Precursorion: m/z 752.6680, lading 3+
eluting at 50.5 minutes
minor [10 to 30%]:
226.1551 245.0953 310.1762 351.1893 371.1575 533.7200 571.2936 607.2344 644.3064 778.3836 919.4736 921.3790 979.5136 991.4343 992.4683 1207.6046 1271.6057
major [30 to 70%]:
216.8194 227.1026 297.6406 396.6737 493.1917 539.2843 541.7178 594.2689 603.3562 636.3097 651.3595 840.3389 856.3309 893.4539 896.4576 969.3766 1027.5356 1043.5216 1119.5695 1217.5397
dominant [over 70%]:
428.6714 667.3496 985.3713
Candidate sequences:
  RGHNEM[Oxidation]DEPMFTQPLM[Oxidation]YK 0.99
Calculated monoisotopic mass: 2254.9809 Da; Error: +0.5 ppm; Cleavages seen: 10 of 17; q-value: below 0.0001; Protein: 2-oxoglutarate dehydrogenase-like, mitochondrial (Ogdhl, E9Q7L0); Location: 517-534; Neutral mass: 2254.982 Da
Fragment ions:
227.1026 → int EP
297.6406 → b5 2+
310.1762 → y2
351.1893 → b3
371.1575 → b6 2+
428.6714 → b7 2+
493.1917 → b8 2+
541.7178 → b9 2+
594.2689 → b5
607.2344 → b10 2+
636.3097 → y10 2+
667.3496 → y5
778.3836 → y6-NH3
856.3309 → b7
896.4576 → y7
921.3790 → b8-CH4SO
985.3713 → b8
1043.5216 → y8
1271.6057 → y10

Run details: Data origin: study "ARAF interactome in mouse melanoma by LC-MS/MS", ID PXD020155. Sample species: Mus musculus. Sample details: strain: NRAS-mutated mouse melanoma cells; material: cultured melanoma cells; medium: HAM F-12 with 10% fetal bovine serum; extract: anti-ARAF immunoprecipitation, on-bead tryptic digest. Protease: trypsin. Tandem mass spectra were obtained on Q Exactive HF-X by means of HCD fragmentation.